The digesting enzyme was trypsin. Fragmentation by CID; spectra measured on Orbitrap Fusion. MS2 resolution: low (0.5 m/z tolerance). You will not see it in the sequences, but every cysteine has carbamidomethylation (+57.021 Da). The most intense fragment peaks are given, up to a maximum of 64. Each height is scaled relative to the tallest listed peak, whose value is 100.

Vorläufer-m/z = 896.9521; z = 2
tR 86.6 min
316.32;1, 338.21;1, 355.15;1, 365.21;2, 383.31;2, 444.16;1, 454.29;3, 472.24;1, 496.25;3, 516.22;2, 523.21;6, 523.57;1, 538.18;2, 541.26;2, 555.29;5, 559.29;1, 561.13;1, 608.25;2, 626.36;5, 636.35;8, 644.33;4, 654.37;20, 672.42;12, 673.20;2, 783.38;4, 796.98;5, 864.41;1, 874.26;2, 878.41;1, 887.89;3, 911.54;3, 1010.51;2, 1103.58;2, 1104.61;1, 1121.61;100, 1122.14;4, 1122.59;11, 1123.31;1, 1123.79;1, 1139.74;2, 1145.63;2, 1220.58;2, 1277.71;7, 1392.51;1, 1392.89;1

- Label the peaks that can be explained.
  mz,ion
383.31,b4-H2O
496.25,y4
516.22,b5
555.29,b6-H2O
636.35,y6-H2O
644.33,a7
654.37,y6 or b7-H2O
672.42,b7
783.38,y7
796.98,y15 2+
887.89,prec-H2O 2+
911.54,y8
1121.61,y10
1220.58,y11
1277.71,y12

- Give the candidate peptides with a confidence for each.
  SISLDGVPLQEGTGYTR 0.99